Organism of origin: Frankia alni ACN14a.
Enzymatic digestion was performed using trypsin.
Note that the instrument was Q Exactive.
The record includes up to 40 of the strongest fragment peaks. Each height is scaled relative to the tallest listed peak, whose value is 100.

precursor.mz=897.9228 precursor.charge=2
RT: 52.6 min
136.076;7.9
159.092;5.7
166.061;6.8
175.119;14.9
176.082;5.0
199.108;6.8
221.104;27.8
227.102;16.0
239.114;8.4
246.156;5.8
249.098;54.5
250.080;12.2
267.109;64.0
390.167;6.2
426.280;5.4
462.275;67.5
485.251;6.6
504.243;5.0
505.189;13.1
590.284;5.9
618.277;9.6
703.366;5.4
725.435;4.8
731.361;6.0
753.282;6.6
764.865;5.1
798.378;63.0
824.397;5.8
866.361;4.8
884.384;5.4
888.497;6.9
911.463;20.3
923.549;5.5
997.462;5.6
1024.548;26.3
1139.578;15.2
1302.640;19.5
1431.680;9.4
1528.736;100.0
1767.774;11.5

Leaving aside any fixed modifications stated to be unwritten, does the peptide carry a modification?
No modification to report.

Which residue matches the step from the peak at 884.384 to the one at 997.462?
Spacing 113.078 -> leucine or isoleucine (L/I), residue mass 113.084.

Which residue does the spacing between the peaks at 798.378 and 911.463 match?
They sit 113.085 apart, and that matches leucine or isoleucine (L/I) (residue mass 113.084).

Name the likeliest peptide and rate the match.
EHPEYDLLPSEYFR [99%]

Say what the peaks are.
y(12) (1528.736) | b(2) (267.109) | y(6) (798.378) | b(2)-H2O (249.098) | y(8) (1024.548) | y(7) (911.463) | y(10) (1302.640) | internal PE (227.102) | y(9) (1139.578) | y(1) (175.119) | internal PEYDL (618.277) | y(11) (1431.680) | a(2) (239.114) | Y immonium (136.076) | internal PE-CO (199.108) | y(3) (485.251) | b(6)-H2O (753.282) | internal PEY (390.167) | internal PEYDLL (731.361) | y(13)-H2O++ (824.397) | b(8) (997.462) | b(7) (884.384) | y(12)++ (764.865) | b(7)-H2O (866.361)

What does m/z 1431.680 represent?
m/z 1431.680 is assigned as y(11), that is, the last 11 residues (EYDLLPSEYFR), charge 1+.

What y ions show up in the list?
y1, y3, y6, y7, y8, y9, y10, y11 and y12.

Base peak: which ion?
The ion y(12) accounts for m/z 1528.736: the last 12 residues (PEYDLLPSEYFR), charge 1+.

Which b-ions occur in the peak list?
b2, b7 and b8.